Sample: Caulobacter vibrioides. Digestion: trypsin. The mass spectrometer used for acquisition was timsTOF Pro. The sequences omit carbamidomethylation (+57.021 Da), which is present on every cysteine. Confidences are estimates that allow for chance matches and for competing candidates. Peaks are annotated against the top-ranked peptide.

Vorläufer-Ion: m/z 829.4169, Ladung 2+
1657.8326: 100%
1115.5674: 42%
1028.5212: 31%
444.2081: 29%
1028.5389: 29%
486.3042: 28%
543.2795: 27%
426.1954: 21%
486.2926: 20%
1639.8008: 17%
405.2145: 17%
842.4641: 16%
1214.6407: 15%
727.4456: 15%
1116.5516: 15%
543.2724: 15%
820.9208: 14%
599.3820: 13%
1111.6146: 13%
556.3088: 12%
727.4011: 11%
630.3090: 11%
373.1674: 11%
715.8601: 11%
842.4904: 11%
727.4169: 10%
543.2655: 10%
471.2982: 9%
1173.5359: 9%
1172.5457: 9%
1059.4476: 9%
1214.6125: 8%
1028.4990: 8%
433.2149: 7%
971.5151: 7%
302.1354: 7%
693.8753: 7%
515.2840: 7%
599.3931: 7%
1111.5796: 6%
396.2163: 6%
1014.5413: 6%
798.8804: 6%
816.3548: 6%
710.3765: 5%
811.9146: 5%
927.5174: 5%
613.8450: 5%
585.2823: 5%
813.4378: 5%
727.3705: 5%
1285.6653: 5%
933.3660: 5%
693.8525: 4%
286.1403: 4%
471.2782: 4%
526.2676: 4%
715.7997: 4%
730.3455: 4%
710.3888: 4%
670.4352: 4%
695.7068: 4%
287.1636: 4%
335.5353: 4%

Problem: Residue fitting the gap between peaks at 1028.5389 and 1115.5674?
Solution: The difference is 87.0285, which corresponds to serine (S), residue mass 87.0320.

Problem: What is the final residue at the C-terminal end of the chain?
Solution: The residue is arginine (R).

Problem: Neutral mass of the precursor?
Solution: 1656.819 Da [(m/z − 1.00728) × 2].

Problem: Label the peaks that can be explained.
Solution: y4 at 486.3042, y5 +L at 599.3820, y6 +A at 670.4352, y7 +G at 727.4456, y8 +D at 842.4641, y9 +E at 971.5151, y10 +G at 1028.5389, y11 +S at 1115.5674, y12 +V at 1214.6407, y13 +A at 1285.6653, y14^2 +T at 693.8753, b4 at 373.1674, b5 +A at 444.2081, b6 +V at 543.2795, b7 +S at 630.3090, b12 at 1059.4476, b13 +L at 1172.5457, b5-H2O at 426.1954, a6 at 515.2840, p-NH3^2 at 820.9208, p at 1657.8326, AET internal at 302.1354

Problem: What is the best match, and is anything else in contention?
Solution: AAETAVSGEDGALPLTR
Probability correct: 0.99

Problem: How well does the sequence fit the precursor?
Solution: Theoretical m/z 829.4232; mass error -7.6 ppm.

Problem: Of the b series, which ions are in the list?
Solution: b4, b5, b6, b7, b12 and b13.